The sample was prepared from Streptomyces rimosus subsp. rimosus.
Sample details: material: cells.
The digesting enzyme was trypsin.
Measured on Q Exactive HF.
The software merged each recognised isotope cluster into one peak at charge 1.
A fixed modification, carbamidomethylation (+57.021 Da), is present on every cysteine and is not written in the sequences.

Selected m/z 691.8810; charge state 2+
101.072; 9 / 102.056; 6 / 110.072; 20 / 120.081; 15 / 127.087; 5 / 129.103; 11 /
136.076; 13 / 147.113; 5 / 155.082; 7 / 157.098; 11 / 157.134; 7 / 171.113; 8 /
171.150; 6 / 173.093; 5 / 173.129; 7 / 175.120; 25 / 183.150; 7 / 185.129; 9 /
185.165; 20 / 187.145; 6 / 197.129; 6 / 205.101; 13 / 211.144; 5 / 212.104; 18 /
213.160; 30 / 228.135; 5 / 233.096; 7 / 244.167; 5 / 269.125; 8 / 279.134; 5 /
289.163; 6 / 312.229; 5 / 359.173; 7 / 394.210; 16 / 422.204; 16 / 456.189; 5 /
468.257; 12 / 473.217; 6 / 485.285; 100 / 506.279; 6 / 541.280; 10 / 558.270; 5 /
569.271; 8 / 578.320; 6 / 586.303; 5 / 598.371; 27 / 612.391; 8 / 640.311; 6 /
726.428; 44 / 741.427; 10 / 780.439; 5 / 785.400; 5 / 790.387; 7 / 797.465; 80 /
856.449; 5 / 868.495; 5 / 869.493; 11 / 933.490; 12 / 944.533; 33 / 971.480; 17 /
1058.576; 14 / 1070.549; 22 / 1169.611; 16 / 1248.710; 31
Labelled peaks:
175.120 y1 +R
289.163 y2 +N
485.285 y4 +PV
598.371 y5 +I
726.428 y6 +Q
797.465 y7 +A
944.533 y8 +F
1058.576 y9 +N
578.320 y10^2 +P
171.113 b2 +LG
228.135 b3 +G
586.303 b6 +PNF
785.400 b8 +AQ
468.257 y4-17
780.439 y7-17
422.204 b5-17
569.271 b6-17
640.311 b7-17
127.087 internal GP-28
155.082 internal GP
183.150 internal IP-28
197.129 internal PV
211.144 internal IP
212.104 internal PN
269.125 internal GPN
359.173 internal PNF
558.270 internal PNFAQ
101.072 imm(Q)
120.081 imm(F)
Likeliest peptide: LGGPNFAQIPVNR (prob. 0.99)
Mods: none; Formula: C62H99N19O17; Calculated monoisotopic mass: 1381.7466 Da; Precursor error: +0.6 ppm; Matched intensity: 57%; Cleavages seen: 10 of 12; Source protein: Catalase (katE, A0ABY3ZCM1); Position in protein: 365-377; Measured neutral mass: 1381.747 Da